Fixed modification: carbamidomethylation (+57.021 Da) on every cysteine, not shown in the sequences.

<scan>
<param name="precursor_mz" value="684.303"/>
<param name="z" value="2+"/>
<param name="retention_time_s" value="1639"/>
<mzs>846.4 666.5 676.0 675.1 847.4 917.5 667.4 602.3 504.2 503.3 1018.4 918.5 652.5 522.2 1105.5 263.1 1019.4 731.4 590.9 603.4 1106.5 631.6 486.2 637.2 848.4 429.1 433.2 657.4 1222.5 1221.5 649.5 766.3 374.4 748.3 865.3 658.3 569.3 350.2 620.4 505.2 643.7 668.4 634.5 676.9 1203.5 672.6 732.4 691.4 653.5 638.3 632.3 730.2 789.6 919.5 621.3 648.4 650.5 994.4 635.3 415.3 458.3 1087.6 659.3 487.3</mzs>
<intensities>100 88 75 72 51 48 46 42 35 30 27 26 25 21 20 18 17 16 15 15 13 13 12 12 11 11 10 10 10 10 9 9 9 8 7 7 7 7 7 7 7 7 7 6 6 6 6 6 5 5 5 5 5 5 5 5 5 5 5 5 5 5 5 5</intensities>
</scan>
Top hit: M[Oxidation]DSTAN[Deamidated]EVEQVK (very high, 99%)
Chemical formula: C54H90N14O25S | Backbone bonds with an ion: 9 of 11 | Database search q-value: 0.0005 | Observed mass: 1366.591 Da
Assignments: y3 (374.4), y4 (503.3), y5 (602.3), y6 (731.4), y7 (846.4), y8 (917.5), y9 (1018.4), y10 (1105.5), b2 (263.1), b3 (350.2), b5 (522.2), b6 (637.2), b7 (766.3), b8 (865.3), b9 (994.4), b11 (1221.5), y4-17 (486.2), y10-18 (1087.6), b4-18 (433.2), b5-18 (504.2), b7-18 (748.3), p-18^2 (675.1), y4-17 13C (487.3), b5-18 13C (505.2), y5 13C (603.4), b6 13C (638.3), y6 13C (732.4), y7 13C (847.4), y8 13C (918.5), y9 13C (1019.4), y10 13C (1106.5)

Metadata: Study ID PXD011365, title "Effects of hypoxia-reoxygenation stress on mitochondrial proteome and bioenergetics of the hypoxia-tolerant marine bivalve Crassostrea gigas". Species of origin: Magallana gigas. For digestion, trypsin was used. The technique used to fragment the peptides was CID. Fragment m/z values are accurate only to about 0.5.